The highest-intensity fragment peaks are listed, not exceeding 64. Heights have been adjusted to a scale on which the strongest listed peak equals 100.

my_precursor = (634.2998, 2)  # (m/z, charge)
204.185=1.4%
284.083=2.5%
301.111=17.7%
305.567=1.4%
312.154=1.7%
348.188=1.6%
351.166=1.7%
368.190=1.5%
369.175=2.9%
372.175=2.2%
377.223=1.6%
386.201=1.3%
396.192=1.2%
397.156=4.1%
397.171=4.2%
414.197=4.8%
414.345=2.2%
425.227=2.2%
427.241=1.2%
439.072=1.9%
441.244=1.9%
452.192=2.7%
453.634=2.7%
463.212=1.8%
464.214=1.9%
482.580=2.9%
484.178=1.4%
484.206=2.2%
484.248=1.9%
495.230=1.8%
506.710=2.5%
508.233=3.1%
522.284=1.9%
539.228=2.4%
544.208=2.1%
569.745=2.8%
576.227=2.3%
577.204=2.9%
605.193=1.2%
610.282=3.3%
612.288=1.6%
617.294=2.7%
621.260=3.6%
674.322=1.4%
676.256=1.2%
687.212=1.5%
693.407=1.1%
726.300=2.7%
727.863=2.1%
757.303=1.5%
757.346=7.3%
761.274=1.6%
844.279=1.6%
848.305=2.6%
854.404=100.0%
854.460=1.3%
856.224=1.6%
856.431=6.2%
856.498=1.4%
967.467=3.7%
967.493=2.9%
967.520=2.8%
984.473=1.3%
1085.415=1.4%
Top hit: GNEIPFFDNSK, confident
Mods: none
Theoretical neutral mass: 1266.5881 Da
Backbone bonds with an ion: 6 of 10
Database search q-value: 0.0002
Protein: TonB-dependent receptor (CCNA_01021, A0A0H3C6A4)
Peptide ends: one end was not made by the enzyme
Order taken from the database: G1-E3, N9-K11
Peak identities: {"b3-NH3": 284.083, "b3": 301.111, "y3": 348.188, "a4": 386.201, "b4-H2O": 396.192, "b4-NH3": 397.171, "b4": 414.197, "y4": 463.212, "y8++": 484.248, "y5": 610.282, "y6": 757.346, "y7": 854.404, "y8": 967.493}

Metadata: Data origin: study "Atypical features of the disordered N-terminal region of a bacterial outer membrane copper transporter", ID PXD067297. The sample under study is from Caulobacter vibrioides NA1000. Sample conditions: strain: NA1000; medium: PYE. For digestion, trypsin was used. Recorded on timsTOF Pro.